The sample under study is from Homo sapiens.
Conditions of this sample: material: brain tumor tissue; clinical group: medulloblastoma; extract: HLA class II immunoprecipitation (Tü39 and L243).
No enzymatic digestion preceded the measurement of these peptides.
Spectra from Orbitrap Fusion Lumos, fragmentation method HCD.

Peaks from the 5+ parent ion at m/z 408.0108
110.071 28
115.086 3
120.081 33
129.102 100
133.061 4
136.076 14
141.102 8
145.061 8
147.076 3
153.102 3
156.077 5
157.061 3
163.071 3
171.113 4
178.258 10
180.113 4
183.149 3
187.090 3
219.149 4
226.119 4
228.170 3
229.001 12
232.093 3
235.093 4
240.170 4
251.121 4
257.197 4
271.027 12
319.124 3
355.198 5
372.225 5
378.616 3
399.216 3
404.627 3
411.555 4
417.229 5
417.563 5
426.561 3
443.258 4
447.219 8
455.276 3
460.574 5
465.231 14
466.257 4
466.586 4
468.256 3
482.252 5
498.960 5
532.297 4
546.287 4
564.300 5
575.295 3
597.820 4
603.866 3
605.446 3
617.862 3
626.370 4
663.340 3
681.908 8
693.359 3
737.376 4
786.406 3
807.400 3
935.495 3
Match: KKDAKSNYKMMFVKSSGS
Confidence: firm
Mods: none | Matched intensity: 54% | Backbone bonds with an ion: 10 of 17 | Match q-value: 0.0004 | Observed mass: 2035.018 Da | Order not shown by the fragments: K5-Y8, K14-S16, G17-S18
Assignments: imm(F) = 120.081; b2^2 = 129.102; imm(Y) = 136.076; y2-H2O = 145.061; y2 = 163.071; int. VK = 228.170; y3-H2O = 232.093; b2-NH3 = 240.170; b2 = 257.197; y4-H2O = 319.124; b9^3 = 355.198; b3 = 372.225; b4 = 443.258; y5-H2O = 447.219; y5 = 465.231; b8^2 = 468.256; b9^2 = 532.297; y6-H2O = 546.287; y6 = 564.300; b10^2 = 597.820; b11^2 = 663.340; y7-H2O = 693.359; b13^2 = 786.406; b8 = 935.495